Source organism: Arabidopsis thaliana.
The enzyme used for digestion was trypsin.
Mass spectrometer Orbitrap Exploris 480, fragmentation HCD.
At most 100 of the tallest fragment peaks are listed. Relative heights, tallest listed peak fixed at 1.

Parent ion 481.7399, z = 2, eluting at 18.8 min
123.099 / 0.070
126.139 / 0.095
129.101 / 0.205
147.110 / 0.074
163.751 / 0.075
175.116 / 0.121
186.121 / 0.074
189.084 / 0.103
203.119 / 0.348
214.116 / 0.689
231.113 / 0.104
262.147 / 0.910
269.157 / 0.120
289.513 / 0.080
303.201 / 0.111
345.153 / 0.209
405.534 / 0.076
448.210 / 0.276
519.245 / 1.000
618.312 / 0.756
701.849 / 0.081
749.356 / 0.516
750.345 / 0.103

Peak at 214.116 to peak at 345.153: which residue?
The interval measures 131.037 and matches methionine (M), residue mass 131.040.

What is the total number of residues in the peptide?
Residue count: 10.

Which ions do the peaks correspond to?
ion	m/z
y1	175.116
a3	186.121
VM-CO internal	203.119
b3	214.116
VM internal	231.113
y2	262.147
b4	345.153
y4	448.210
y5	519.245
y6	618.312
y7	749.356

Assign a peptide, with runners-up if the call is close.
GGVMVAADSR, probability 99%

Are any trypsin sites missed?
Missed cleavages: none.

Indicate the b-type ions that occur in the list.
b3 and b4.

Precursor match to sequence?
The expected m/z is 481.7398, making the error +0.1 ppm.

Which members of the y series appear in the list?
y1, y2, y4, y5, y6 and y7.